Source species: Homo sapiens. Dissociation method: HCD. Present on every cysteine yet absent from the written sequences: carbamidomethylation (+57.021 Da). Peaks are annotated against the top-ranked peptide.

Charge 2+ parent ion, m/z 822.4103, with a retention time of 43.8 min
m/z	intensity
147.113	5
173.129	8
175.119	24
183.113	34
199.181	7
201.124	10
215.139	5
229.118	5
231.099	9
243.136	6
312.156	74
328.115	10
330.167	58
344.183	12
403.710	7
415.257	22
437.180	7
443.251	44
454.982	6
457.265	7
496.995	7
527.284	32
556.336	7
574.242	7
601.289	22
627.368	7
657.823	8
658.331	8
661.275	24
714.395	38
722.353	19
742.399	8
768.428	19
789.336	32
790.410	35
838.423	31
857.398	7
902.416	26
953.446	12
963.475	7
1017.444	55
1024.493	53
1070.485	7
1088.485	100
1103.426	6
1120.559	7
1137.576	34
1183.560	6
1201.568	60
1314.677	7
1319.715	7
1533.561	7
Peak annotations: y9+ = 1088.485 | b3-H2O+ = 312.156 | y10+ = 1201.568 | b3+ = 330.167 | y8+ = 1017.444 | b4+ = 443.251 | parent-CH4SO++ = 790.410 | b2-H2O+ = 183.113 | y6+ = 789.336 | y7-CH4SO+ = 838.423 | y7+ = 902.416 | y5+ = 661.275 | y1+ = 175.119 | y10++ = 601.289 | a4+ = 415.257 | y12++ = 722.353 | y8-CH4SO+ = 953.446 | int. TEI = 344.183 | b2+ = 201.124 | int. TE = 231.099 | a2+ = 173.129 | b7+ = 742.399 | y11++ = 657.823 | int. TEIL = 457.265 | b5+ = 556.336 | y4+ = 574.242 | b6+ = 627.368 | y3+ = 437.180 | y10-H2O+ = 1183.560 | int. EI = 243.136 | int. EI-CO = 215.139 | int. DI = 229.118
Putative peptide: VTEILADIQSHM(ox)DR
Probability correct: 0.99
Modifications: oxidation on M12; Elemental formula: C68H114N20O25S; Calculated mass: 1642.7985 Da; Precursor neutral mass: 1642.806 Da